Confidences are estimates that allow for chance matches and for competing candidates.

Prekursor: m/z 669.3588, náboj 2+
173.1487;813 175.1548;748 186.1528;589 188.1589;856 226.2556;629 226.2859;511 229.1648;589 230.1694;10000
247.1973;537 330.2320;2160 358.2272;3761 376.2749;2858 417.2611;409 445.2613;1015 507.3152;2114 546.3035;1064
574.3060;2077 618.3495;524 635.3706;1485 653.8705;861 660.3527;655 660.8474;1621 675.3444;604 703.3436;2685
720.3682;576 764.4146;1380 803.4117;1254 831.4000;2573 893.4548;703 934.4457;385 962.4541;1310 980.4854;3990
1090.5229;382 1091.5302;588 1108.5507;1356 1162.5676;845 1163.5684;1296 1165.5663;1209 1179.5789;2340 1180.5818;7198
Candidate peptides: {"(+229.16)-QSEEQMK(+229.16)": "firm, 99%"}
Theoretical neutral mass: 1336.7062 Da | Explained intensity: 67% | Protein's organism: Homo sapiens | Neutral mass: 1336.703 Da
Fragment annotation: 230.1694 -> whole tag, 980.4854 -> y6, 358.2272 -> b1, 376.2749 -> y1, 703.3436 -> b4, 831.4000 -> b5, 330.2320 -> a1, 507.3152 -> y2, 574.3060 -> b3, 660.8474 -> prec-NH3²⁺, 635.3706 -> y3, 764.4146 -> y4, 962.4541 -> b6, 803.4117 -> a5, 546.3035 -> a3, 445.2613 -> b2, 893.4548 -> y5, 660.3527 -> prec-H2O²⁺, 675.3444 -> a4, 618.3495 -> y3-NH3, 417.2611 -> a2, 934.4457 -> a6

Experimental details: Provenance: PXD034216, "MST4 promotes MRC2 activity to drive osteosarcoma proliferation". Source organism: Homo sapiens. The sample: strain: SaOS-2; material: osteosarcoma cells; tmt mix: MST4 overexpression and empty vector control, three replicates each. Protease for the digest: trypsin. The peptide ions were fragmented by HCD; the mass spectrometer was Orbitrap Fusion.